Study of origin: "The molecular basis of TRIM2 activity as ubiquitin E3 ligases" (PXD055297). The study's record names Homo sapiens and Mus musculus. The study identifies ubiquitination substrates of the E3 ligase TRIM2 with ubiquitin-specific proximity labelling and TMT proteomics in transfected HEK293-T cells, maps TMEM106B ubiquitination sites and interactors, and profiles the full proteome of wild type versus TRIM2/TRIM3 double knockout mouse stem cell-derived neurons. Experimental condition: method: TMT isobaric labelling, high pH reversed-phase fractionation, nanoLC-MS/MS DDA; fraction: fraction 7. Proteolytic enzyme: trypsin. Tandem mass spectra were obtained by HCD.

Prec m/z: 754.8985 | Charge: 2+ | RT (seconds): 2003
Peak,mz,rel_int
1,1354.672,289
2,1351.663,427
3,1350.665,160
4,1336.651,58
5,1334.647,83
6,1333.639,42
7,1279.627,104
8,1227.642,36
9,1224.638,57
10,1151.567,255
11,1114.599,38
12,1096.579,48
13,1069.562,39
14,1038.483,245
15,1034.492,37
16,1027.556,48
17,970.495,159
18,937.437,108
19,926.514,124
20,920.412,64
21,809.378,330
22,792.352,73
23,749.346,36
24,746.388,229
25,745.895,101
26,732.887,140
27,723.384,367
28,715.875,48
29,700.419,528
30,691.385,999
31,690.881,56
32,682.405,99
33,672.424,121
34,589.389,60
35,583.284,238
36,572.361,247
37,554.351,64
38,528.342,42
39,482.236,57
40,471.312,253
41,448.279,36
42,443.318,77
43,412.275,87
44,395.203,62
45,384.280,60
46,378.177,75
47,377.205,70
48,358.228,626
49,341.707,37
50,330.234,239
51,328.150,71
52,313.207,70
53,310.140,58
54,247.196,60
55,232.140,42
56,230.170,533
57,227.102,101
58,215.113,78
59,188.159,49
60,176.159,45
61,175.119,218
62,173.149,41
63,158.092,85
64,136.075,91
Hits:
* [TMT6plex]-QLTQPETSYGR | 0.99
Formula: C62[13C]4H106N17[15N]O22
Monoisotopic mass: 1507.7834 Da
Precursor mass error: -0.6 ppm
Intensity explained: 60%
Cleavages seen: 9 of 10
From protein: Drebrin-like protein (Dbnl, Q62418)
Organism: Mus musculus
Fragment annotation: y1 at 175.119, y2 at 232.140, y3 at 395.203, y4 at 482.236, y5 at 583.284, y7 at 809.378, y8 at 937.437, y9 at 1038.483, y10 at 1151.567, b1 at 358.228, b2 at 471.312, b3 at 572.361, b4 at 700.419, b6 at 926.514, b7 at 1027.556, b8 at 1114.599, y1-NH3 at 158.092, y2-NH3 at 215.113, y3-NH3 at 378.177, y7-NH3 at 792.352, y8-NH3 at 920.412, b3-H2O at 554.351, b4-H2O at 682.405, b8-H2O at 1096.579, a1 at 330.234, a2 at 443.318, a4 at 672.424, parent-H2O++ at 745.895, parent-NH3++ at 746.388, PE internal at 227.102, PET-H2O internal at 310.140, PET internal at 328.150, imm. Y at 136.075, whole tag at 230.170